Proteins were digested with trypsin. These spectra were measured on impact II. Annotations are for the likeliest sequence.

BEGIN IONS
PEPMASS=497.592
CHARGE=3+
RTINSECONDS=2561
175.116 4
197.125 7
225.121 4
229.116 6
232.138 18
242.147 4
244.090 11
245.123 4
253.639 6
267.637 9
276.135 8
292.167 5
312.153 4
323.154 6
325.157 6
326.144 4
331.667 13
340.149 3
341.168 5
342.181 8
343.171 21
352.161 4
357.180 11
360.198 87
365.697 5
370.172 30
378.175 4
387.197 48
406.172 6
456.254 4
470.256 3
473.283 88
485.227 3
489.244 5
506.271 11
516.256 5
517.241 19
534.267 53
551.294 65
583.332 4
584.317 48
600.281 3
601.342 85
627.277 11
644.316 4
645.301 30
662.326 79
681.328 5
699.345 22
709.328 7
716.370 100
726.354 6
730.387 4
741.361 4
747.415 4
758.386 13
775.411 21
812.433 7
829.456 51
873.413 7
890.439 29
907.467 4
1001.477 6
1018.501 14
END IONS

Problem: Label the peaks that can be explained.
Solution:
175.116 y1
232.138 y2
360.198 y3
473.283 y4
601.342 y5
716.370 y6
829.456 y7
387.197 b4
534.267 b5
267.637 b5++
662.326 b6
331.667 b6++
775.411 b7
890.439 b8
1018.501 b9
343.171 y3-NH3
456.254 y4-NH3
584.317 y5-NH3
699.345 y6-NH3
812.433 y7-NH3
470.256 y8-H2O++
370.172 b4-NH3
516.256 b5-H2O
517.241 b5-NH3
644.316 b6-H2O
645.301 b6-NH3
323.154 b6-NH3++
758.386 b7-NH3
873.413 b8-NH3
1001.477 b9-NH3
506.271 a5
747.415 a7
276.135 int. FQ
357.180 int. QLD
406.172 int. GSNF

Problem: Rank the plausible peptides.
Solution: KGSNFQLDQLQGR
Conf.: firm
Runners-up: none

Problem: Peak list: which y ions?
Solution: y1, y2, y3, y4, y5, y6 and y7.

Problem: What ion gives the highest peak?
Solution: m/z 716.370 = y6; the last 6 residues (DQLQGR), charge 1+.

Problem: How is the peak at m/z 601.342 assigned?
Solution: The ion observed at m/z 601.342 is y5. It represents the last 5 residues (QLQGR), charge 1+.

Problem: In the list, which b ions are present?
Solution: b4, b5, b6, b7, b8 and b9.